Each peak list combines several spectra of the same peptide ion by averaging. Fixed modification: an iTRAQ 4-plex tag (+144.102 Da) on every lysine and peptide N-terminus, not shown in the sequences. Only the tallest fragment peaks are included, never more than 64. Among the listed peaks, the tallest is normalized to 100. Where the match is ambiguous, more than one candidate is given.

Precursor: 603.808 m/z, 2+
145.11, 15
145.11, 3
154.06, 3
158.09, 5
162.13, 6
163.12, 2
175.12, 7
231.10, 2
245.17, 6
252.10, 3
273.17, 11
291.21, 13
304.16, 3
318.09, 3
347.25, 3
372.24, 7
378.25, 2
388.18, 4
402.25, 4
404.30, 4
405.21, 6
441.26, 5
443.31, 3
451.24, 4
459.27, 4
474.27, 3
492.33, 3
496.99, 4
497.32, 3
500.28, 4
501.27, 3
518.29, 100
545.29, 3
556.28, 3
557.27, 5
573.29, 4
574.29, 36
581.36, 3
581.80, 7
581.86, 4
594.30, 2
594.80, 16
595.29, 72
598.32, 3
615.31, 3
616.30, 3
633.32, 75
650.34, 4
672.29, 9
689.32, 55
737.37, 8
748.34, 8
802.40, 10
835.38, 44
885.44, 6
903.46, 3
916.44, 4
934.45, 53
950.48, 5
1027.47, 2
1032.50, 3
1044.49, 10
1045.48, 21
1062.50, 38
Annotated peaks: y1 at 175.12; y2 at 304.16; y3 at 405.21; y4 at 518.29; y5 at 633.32; y6 at 748.34; y7 at 835.38; y8 at 934.45; b1 at 273.17; b2 at 372.24; b3 at 459.27; b4 at 574.29; b5 at 689.32; b6 at 802.40; b7 at 903.46; b8 at 1032.50; y1-NH3 at 158.09; y3-NH3 at 388.18; y4-H2O at 500.28; y4-NH3 at 501.27; y5-H2O at 615.31; y5-NH3 at 616.30; y8-H2O at 916.44; b3-H2O at 441.26; b4-H2O at 556.28; b4-NH3 at 557.27; b5-NH3 at 672.29; b7-H2O at 885.44; a1 at 245.17; precursor-H2O++ at 594.80; precursor-NH3++ at 595.29; int TE at 231.10; int SDD at 318.09; intact tag at 145.11
Proposed sequence: QVSDDLTER (99%)
Modified residues: only the fixed ones
Elemental formula: C46[13C]3H83N14[15N]O20
Theoretical neutral mass: 1205.6010 Da

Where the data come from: Sample from Plasmodium falciparum. Fragmentation technique: HCD.